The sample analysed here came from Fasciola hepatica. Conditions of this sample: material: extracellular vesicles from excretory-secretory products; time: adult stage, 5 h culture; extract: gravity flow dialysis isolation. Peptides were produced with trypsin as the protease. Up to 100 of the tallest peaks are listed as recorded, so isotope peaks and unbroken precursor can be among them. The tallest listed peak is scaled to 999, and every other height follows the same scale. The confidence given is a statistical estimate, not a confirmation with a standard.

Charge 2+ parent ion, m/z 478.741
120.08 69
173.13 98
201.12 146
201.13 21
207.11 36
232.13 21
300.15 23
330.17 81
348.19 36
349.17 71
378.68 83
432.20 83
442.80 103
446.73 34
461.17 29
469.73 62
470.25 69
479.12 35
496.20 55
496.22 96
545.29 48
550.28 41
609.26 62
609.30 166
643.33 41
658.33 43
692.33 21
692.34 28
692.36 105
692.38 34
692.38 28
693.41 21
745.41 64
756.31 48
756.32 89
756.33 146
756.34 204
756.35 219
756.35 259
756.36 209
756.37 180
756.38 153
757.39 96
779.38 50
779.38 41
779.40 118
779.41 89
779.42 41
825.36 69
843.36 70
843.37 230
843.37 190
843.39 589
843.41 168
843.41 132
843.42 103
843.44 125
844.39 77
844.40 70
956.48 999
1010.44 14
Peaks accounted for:
120.08  immonium F
173.13  a2+
201.12  b2+
330.17  b3-H2O+
348.19  b3+
349.17  y3+
378.68  y6++
432.20  y4-CH4SO+
469.73  precursor-H2O++
496.20  y4+
545.29  y5-CH4SO+
609.30  y5+
756.36  y6+
779.38  y7-CH4SO+
843.39  y7+
Top candidate: ISFLM[Oxidation]SDK
Reliability: 99%
Runners-up: n/a
PTMs: oxidation on M5
Formula: C42H69N9O14S
Intensity explained: 27%
Bonds covered: 5 of 7
Taxon: Fasciola hepatica